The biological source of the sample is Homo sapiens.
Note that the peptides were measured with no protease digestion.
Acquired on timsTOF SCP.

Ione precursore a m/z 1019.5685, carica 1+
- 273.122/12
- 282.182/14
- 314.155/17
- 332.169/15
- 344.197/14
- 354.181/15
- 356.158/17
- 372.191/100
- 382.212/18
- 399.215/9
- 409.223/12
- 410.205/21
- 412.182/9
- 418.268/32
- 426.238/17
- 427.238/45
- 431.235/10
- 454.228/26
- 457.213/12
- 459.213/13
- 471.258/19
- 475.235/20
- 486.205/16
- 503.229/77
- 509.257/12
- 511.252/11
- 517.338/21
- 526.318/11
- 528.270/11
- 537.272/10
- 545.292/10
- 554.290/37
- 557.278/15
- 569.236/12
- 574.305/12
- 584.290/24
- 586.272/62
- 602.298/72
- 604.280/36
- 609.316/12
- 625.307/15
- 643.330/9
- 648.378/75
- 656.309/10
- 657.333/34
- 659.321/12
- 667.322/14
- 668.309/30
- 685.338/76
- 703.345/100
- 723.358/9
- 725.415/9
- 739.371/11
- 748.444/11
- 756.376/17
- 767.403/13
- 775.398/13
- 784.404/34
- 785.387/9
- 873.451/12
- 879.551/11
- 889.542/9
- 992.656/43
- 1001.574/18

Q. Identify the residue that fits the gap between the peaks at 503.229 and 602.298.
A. Between the peaks lies a gap of 99.069, matching valine (V), for which the residue mass is 99.068.

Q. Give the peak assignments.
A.
* 418.27 = y4
* 517.34 = y5
* 648.38 = y6
* 273.12 = b3
* 372.19 = b4
* 503.23 = b5
* 602.30 = b6
* 703.35 = b7
* 873.45 = b9
* 486.21 = b5-NH3
* 584.29 = b6-H2O
* 685.34 = b7-H2O
* 784.40 = b8-H2O
* 785.39 = b8-NH3
* 344.20 = a4
* 475.24 = a5
* 574.31 = a6
* 314.16 = int MVT-H2O
* 332.17 = int MVT
* 431.24 = int VMVT

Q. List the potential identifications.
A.
1. GTNVMVTVAK: very high